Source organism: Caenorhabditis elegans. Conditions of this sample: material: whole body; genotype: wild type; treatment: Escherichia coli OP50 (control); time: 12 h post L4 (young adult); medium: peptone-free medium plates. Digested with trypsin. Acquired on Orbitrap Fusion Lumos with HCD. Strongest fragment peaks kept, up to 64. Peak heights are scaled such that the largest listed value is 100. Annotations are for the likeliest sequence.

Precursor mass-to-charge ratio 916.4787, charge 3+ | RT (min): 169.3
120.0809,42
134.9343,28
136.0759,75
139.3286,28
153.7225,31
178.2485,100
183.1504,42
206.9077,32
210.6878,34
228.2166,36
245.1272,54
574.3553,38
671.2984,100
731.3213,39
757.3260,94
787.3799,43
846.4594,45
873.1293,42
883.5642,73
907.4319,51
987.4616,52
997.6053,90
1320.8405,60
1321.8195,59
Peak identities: {"y5": 574.3553, "y8 +PIV": 883.5642, "y9 +N": 997.6053, "y12 +PLI": 1320.8405, "b6": 671.2984, "internal PAFYYD": 757.3260, "Imm-F": 120.0809, "Imm-Y": 136.0759}
Likeliest peptide: TEDPDLPAFYYDPLINPIVLSNLK (confidence 60%)
Precursor neutral mass: 2746.414 Da